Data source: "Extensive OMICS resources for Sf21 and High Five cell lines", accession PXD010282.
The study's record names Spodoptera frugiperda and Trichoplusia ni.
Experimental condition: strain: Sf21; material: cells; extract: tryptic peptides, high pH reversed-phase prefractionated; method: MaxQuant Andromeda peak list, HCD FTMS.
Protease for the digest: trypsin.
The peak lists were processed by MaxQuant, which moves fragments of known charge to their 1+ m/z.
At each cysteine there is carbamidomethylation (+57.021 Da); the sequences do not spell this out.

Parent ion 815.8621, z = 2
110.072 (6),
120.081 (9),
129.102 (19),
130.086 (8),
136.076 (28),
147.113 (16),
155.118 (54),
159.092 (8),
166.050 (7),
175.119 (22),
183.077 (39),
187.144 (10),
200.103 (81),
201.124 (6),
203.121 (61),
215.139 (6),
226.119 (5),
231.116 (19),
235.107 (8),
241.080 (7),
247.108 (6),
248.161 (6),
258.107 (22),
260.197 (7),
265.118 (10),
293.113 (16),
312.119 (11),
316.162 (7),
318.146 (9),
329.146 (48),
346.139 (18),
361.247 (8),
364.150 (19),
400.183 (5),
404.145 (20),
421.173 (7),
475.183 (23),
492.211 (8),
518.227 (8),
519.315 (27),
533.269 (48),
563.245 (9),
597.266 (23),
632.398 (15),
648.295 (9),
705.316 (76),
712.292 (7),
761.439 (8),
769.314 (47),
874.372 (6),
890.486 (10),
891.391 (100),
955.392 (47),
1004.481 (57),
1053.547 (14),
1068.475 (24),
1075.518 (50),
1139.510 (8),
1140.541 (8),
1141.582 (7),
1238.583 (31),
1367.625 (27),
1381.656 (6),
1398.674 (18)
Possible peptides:
1. AQEYALWGDSSTM(ox)R 99%
Modifications: oxidation on M13; Monoisotopic mass: 1629.7093 Da; Precursor error: +0.2 ppm; Share of listed intensity explained: 65%; Cleavages seen: 9 of 13; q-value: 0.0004; Order not fixed by the main ion series: A1-Q2, S10-M13
Ions assigned: 175.12 is y1+, 597.27 is y5+, 712.29 is y6+, 769.31 is y7+, 955.39 is y8+, 1068.48 is y9+, 1139.51 is y10+, 200.10 is b2+, 329.15 is b3+, 492.21 is b4+, 563.25 is b5+, 533.27 is y5-CH4SO+, 648.30 is y6-CH4SO+, 705.32 is y7-CH4SO+, 891.39 is y8-CH4SO+, 1004.48 is y9-CH4SO+, 1075.52 is y10-CH4SO+, 1238.58 is y11-CH4SO+, 1367.63 is y12-CH4SO+, 183.08 is b2-NH3+, 312.12 is b3-NH3+, 475.18 is b4-NH3+, 346.14 is EYA-H2O internal, 364.15 is EYA internal, 421.17 is QEY internal, 136.08 is immonium Y, 159.09 is immonium W